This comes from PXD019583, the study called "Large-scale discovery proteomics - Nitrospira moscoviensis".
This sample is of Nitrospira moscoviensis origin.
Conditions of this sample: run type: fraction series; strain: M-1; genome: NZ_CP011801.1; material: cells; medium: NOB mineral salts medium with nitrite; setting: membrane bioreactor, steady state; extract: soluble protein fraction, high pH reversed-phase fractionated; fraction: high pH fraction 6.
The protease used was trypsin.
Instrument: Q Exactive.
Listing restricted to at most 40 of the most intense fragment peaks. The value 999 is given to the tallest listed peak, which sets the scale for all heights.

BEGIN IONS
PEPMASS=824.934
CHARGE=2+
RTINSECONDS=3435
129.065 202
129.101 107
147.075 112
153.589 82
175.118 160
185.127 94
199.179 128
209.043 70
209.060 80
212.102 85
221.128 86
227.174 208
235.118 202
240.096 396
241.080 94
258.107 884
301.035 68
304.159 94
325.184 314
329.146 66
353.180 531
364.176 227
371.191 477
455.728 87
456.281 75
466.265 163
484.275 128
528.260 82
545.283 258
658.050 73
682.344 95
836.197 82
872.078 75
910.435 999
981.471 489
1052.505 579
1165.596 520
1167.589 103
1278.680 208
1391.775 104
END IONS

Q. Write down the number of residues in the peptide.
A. The peptide is 14 residues long.

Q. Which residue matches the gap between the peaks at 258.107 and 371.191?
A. The difference is 113.084, which corresponds to leucine or isoleucine (L/I), residue mass 113.084.

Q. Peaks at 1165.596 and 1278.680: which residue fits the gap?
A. For a gap of 113.084, the match is leucine or isoleucine (L/I), with residue mass 113.084.

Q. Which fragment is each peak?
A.
175.118 → y1
185.127 → internal LA
199.179 → internal II-CO
227.174 → internal II
235.118 → internal HP
240.096 → b2-H2O
241.080 → b2-NH3
258.107 → b2
353.180 → b3-H2O
371.191 → b3
455.728 → y7++
456.281 → a4
466.265 → b4-H2O
484.275 → b4
528.260 → y4-NH3
545.283 → y4
682.344 → y5
910.435 → y7
981.471 → y8
1052.505 → y9
1165.596 → y10
1278.680 → y11
1391.775 → y12

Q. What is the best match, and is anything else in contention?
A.
- EQIILAAPMHPLC[Carbamidomethyl]R (near certain, 99%)

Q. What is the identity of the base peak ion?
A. m/z 910.435 corresponds to y7, i.e. the last 7 residues (PMHPLCR), charge 1+.

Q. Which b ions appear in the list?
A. b2, b3 and b4.

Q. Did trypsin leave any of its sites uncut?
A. None present.

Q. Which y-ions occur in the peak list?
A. y1, y4, y5, y7, y8, y9, y10, y11 and y12.